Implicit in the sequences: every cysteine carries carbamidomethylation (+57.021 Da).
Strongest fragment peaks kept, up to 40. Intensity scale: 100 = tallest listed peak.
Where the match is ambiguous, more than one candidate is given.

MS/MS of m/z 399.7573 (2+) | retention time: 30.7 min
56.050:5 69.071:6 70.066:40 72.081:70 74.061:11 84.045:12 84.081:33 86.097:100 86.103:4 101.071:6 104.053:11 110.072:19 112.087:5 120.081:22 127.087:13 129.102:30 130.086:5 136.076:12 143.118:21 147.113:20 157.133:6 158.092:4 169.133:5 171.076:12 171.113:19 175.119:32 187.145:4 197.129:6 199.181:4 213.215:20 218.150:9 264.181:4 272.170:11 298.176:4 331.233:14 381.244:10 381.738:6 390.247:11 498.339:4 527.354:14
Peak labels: 70.066: imm P; 72.081: imm V; 74.061: imm T; 84.081: imm K-NH3; 86.097: imm L/I; 129.102: y1-H2O; 130.086: y1-NH3; 143.118: a2; 147.113: y1; 169.133: int(PV-CO); 171.113: b2; 197.129: int(PV); 218.150: y2; 264.181: y5++; 298.176: int(TPV); 331.233: y3; 527.354: y5
Ranking:
  VATPVIAK [firm]
Modifications: none | Theoretical neutral mass: 797.5011 Da | Error: -1.3 ppm | Explained intensity: 63% | Bonds covered: 5 of 7 | Protein: FHA domain-containing protein (DPMN_065973, A0A9D3YWY0)

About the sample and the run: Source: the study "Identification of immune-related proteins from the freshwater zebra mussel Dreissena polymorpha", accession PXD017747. The biological source of the sample is Dreissena polymorpha. Proteins were cut into peptides with trypsin. Mass spectrometer: Q Exactive HF.